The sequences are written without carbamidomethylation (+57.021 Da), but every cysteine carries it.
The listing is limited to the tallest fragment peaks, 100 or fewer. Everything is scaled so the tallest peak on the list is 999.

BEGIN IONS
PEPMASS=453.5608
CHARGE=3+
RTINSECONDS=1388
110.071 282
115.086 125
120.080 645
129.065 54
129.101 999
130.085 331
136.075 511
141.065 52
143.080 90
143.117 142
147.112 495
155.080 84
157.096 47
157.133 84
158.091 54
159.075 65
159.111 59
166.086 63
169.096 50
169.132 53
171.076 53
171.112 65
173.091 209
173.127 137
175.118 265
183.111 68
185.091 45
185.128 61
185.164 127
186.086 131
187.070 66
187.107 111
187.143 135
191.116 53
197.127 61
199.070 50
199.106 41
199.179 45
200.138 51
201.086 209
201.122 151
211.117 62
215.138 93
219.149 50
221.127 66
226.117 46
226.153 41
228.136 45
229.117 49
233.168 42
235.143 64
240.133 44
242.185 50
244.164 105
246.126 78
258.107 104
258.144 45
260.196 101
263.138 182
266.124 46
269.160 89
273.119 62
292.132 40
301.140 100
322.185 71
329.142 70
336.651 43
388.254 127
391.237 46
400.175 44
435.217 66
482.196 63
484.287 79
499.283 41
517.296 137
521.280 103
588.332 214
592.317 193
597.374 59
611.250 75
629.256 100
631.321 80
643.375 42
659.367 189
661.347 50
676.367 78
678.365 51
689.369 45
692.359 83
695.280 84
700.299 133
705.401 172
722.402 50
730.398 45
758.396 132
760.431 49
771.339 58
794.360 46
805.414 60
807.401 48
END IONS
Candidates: {"AGHESFAAAEGAIK": "99%"}
Modified residues: none
Elemental formula: C59H91N17O20
Mass error: -1.5 ppm
Share of listed intensity explained: 39%
Cleavages seen: 10 of 13
Peptide ends: one end was not made by the enzyme
Marked peaks: 147.112 y(1) +K, 260.196 y(2) +I, 388.254 y(4) +GA, 517.296 y(5) +E, 588.332 y(6) +A, 659.367 y(7) +A, 730.398 y(8) +A, 129.065 b(2) +AG, 266.124 b(3) +H, 482.196 b(5) +ES, 700.299 b(7) +FA, 771.339 b(8) +A, 129.101 y(1)-H2O, 130.085 y(1)-NH3, 242.185 y(2)-H2O, 499.283 y(5)-H2O, 611.250 b(6)-H2O, 258.107 int(AEG), 329.142 int(AAEG), 110.071 H immonium, 120.080 F immonium

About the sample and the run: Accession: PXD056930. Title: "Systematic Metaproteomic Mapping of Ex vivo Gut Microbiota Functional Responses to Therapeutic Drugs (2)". Sample details: organism: human gut metagenome; material: feces (ex vivo cultured gut microbiota). Proteins were subjected to digestion with trypsin. Note that the data were acquired on Orbitrap Exploris 480 with HCD fragmentation.